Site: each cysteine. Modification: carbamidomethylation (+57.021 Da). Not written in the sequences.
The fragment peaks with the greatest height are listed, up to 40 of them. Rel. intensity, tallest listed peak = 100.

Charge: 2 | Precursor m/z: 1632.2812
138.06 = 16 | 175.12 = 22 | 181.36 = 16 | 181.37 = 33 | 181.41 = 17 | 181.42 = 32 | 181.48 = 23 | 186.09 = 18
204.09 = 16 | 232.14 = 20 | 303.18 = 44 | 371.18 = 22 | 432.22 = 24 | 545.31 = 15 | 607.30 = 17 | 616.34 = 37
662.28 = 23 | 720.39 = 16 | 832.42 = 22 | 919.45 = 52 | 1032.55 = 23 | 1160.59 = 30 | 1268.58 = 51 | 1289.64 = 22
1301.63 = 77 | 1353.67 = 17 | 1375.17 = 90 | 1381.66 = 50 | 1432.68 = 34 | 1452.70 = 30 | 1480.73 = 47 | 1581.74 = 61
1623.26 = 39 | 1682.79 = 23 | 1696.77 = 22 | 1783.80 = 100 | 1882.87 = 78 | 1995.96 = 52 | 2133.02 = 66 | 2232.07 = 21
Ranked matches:
1. ANVDDFPLCVHLVSDEYEQLSSEALEAGR	0.99
Share of listed intensity explained: 88%
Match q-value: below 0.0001
Measured neutral mass: 3262.548 Da
Residues whose order the peaks leave open: A1-N2, V3-D4, P7-C9, Q19-L20, S22-E23
Ion assignments:
175.12: y1
232.14: y2
303.18: y3
432.22: y4
545.31: y5
616.34: y6
832.42: y8
919.45: y9
1160.59: y11
1289.64: y12
1452.70: y13
1581.74: y14
1696.77: y15
1783.80: y16
1882.87: y17
1995.96: y18
2133.02: y19
2232.07: y20
1301.63: y23²⁺
1375.17: y24²⁺
1432.68: y25²⁺
186.09: b2
662.28: b6
1268.58: b11
1381.66: b12
1480.73: b13
1682.79: b15
1353.67: a12
1623.26: p-H2O²⁺
371.18: internal-PLC
607.30: internal-PLCVH
720.39: internal-PLCVHL

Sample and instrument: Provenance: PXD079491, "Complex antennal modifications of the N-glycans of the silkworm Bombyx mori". The sample analysed here came from Bombyx mori. Silkworm proteins, HILIC-enriched and trypsin-digested in solution (or gel bands in-gel digested), run on an Ultimate 3000 nano-HPLC with PepMap precolumn and a Q Exactive HF by LC-MS/MS. Conditions of this sample: extract: HILIC glycopeptide enrichment, trypsin in-solution digest. Proteins were subjected to digestion with trypsin. How were the spectra acquired? On Q Exactive HF, using HCD.